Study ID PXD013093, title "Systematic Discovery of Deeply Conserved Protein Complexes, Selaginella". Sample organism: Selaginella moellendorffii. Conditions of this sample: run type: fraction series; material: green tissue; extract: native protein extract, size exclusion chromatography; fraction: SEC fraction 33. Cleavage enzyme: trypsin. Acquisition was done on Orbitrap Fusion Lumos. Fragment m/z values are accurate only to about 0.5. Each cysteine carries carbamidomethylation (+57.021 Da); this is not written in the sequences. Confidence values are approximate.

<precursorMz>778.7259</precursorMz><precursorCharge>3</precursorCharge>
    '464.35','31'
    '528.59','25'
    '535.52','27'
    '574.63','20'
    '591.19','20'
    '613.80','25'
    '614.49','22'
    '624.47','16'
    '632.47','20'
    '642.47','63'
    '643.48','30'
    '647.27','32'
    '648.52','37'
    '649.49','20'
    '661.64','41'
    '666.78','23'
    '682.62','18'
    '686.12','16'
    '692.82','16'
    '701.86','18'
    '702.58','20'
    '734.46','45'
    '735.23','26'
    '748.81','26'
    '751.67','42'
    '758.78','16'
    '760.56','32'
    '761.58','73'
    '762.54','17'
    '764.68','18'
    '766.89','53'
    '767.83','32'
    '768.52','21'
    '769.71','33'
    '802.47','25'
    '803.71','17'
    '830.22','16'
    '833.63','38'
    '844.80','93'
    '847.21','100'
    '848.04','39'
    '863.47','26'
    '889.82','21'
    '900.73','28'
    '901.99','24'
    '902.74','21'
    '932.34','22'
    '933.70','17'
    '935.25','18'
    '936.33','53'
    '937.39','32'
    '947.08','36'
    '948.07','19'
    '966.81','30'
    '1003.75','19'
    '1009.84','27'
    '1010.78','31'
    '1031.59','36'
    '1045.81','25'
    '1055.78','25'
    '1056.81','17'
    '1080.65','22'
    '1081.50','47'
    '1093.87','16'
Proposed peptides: {"TQLEAVCPGVVSCADVLAFAAR": "fairly high"}
Chemical formula: C100H164N28O32S2 | Calculated mass: 2333.1508 Da | Intensity explained: 33% | Bonds covered: 11 of 21
Identified fragments:
464.35	y4
535.52	y5
591.19	y11 2+
624.47	b6-H2O
642.47	b6
643.48	b6 M+1
648.52	y6
649.49	y6 M+1
766.89	y15 2+
802.47	b7
847.21	y16 2+
900.73	b17 2+
932.34	y18 2+
933.70	y9
936.33	b18 2+
1009.84	b19 2+
1055.78	b10
1056.81	b10 M+1
1080.65	b21 2+